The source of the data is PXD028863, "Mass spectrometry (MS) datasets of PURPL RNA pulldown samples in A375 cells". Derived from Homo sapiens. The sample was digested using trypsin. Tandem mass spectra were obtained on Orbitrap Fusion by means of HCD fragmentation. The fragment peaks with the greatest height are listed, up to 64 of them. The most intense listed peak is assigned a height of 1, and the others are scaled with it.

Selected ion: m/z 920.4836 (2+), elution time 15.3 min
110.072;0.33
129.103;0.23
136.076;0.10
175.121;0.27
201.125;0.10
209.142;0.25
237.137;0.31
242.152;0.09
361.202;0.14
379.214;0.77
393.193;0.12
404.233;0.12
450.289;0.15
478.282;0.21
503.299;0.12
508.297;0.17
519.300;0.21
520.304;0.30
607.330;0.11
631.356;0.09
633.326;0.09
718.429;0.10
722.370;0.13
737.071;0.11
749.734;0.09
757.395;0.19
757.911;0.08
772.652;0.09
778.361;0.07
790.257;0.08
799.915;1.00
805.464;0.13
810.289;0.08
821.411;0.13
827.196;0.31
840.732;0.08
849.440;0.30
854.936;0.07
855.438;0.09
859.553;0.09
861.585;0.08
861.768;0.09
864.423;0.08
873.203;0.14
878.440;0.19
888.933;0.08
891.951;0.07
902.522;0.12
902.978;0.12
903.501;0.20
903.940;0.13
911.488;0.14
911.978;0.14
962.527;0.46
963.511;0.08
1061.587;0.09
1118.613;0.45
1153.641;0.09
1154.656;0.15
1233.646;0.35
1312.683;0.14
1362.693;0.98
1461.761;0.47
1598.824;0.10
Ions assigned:
mz,ion
799.915,y15^2+
1362.693,y13
379.214,b3
1461.761,y14
962.527,y9
1118.613,y11
1233.646,y12
110.072,immonium H
237.137,HV internal
849.440,y8
175.121,y1
209.142,HV-28 internal
478.282,b4
878.440,b8
450.289,a4
911.978,prec-17^2+
911.488,prec-18^2+
361.202,b3-18
722.370,y14-18^2+
404.233,y4
503.299,y5
607.330,b5
201.125,LS internal
1598.824,y15
855.438,y16-17^2+
242.152,b2
631.356,y6
1061.587,y10
854.936,y16-18^2+
Top candidate: LQHVEDGVLSMQVASAR [99%]
Elemental formula: C77H130N24O26S
Precursor error: +11.8 ppm
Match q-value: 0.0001
Source protein: Cytoskeleton-associated protein 4 (CKAP4, Q07065)
Protein positions: 413-429
Measured neutral mass: 1838.953 Da